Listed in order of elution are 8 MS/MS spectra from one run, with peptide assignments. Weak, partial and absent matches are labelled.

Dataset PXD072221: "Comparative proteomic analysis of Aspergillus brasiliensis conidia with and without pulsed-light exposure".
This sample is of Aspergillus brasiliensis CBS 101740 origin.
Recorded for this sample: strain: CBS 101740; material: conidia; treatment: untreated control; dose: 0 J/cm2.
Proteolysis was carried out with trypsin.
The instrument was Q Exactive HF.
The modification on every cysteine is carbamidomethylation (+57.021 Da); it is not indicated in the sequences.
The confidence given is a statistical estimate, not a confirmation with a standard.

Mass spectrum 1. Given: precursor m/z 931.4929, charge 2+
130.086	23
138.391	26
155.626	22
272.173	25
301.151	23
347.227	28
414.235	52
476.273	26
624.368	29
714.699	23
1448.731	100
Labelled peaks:
  130.086 y1-NH3
  301.151 b3
  347.227 y3
  414.235 b4
  476.273 y4
  624.368 b6
  1448.731 y14
Hits:
- KGDLPISTGTTSIDESLK [probable, 90%]
Explained intensity: 75%; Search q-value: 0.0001; Residues the ladder does not order: K1-D3, P5-I6, S7-D14, S16-K18

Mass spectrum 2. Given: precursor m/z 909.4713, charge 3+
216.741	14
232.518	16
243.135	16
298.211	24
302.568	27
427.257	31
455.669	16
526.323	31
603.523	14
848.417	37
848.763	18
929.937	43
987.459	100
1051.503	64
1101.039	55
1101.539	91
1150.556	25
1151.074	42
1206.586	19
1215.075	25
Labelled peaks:
  243.135 internal-LE
  298.211 b3
  427.257 b4
  526.323 b5
  848.417 y6
  929.937 y16²⁺
  987.459 y17²⁺
  1051.503 y18²⁺
  1101.039 y19²⁺
  1101.539 y8-H2O
  1150.556 y20²⁺
  1206.586 y21-NH3²⁺
  1215.075 y21²⁺
Hits:
- ALLEVVKDAATGQPVDDRHYIMER [probable, 90%]
Explained intensity: 79%; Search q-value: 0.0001; Residues the ladder does not order: A1-L3, A9-R18, H19-R24

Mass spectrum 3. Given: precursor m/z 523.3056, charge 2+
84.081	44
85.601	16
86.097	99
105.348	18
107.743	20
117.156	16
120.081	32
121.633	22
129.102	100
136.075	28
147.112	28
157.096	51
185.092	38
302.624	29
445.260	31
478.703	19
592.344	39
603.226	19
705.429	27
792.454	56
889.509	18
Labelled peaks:
  84.081 imm(K-NH3)
  86.097 imm(L/I)
  120.081 imm(F)
  129.102 a2
  147.112 y1
  157.096 b2
  185.092 internal-PS
  445.260 y8²⁺
  592.344 y5
  705.429 y6
  792.454 y7
  889.509 y8
Hits:
- GVPSLFANIK [confident, 99%]
Explained intensity: 75%; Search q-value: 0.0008; Residues the ladder does not order: G1-V2, F6-I9

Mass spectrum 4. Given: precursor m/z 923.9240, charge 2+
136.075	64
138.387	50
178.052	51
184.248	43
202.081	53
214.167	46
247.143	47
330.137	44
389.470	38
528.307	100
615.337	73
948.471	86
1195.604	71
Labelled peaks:
  136.075 imm(Y)
  202.081 b2
  247.143 internal-FV
  330.137 b4
  528.307 y6
  615.337 y7
  948.471 y10
Hits:
- SNAGYCFVDFASPAAAAK [probable, 90%]
Explained intensity: 61%; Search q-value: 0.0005; Residues the ladder does not order: S1-N2, A3-G4, Y5-V8, D9-A11, P13-K18

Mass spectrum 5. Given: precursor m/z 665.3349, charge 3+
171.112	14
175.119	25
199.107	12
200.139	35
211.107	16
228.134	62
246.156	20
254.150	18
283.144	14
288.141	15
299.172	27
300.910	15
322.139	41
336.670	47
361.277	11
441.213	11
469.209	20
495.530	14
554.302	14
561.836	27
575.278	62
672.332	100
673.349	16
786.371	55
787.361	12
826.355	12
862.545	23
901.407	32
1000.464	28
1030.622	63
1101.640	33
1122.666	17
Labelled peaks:
  171.112 internal-TP-CO
  175.119 y1
  199.107 internal-TP
  288.141 y5²⁺
  322.139 b3
  336.670 y6²⁺
  441.213 a4
  469.209 b4
  575.278 y5
  672.332 y6
  786.371 y7
  901.407 y8
  1000.464 y9
Hits:
- TGYFITPTIVDNPPESSR [probable, 90%]
Explained intensity: 51%; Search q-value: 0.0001; Residues the ladder does not order: T1-Y3, I5-I9, P14-S17

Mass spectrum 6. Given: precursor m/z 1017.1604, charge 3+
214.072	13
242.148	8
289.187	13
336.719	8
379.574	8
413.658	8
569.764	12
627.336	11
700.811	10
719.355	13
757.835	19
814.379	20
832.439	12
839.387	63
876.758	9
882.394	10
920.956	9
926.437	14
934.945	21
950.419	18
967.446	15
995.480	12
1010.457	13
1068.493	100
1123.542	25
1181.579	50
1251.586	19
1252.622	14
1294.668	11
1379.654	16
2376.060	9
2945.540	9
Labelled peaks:
  242.148 b3
  289.187 y3
  719.355 b8
  832.439 b9
  839.387 y8
  926.437 b17-NH3²⁺
  934.945 b17²⁺
  950.419 y9-NH3
  967.446 y9
  995.480 b10
  1068.493 y10
  1123.542 b11
  1181.579 y11
  1294.668 y12
  1379.654 b13
Hits:
- AGLPGADHLYQQQFDNLITQGNYSEAAK [probable, 90%]
Explained intensity: 66%; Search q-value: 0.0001; Residues the ladder does not order: A1-L3, P4-H8, F14-N16, G21-E25, A26-K28

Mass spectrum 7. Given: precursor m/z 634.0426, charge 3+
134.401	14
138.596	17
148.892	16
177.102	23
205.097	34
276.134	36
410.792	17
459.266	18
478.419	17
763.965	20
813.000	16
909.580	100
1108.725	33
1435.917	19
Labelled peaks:
  177.102 a2
  205.097 b2
  276.134 b3
  813.000 y16²⁺
  909.580 y9
  1108.725 y11
Hits:
- GFAVAFAQAKPAAIVLLGR [possible, 60%]

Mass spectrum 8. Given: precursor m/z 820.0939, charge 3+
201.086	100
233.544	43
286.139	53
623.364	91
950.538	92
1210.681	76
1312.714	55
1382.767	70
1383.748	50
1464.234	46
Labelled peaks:
  201.086 b2
  286.139 internal-IGD
  623.364 y5
  950.538 y8
  1210.681 y10
  1382.767 y12
Hits:
- AEIGDVAGDTFATFLDVLHLTPR [possible, 60%]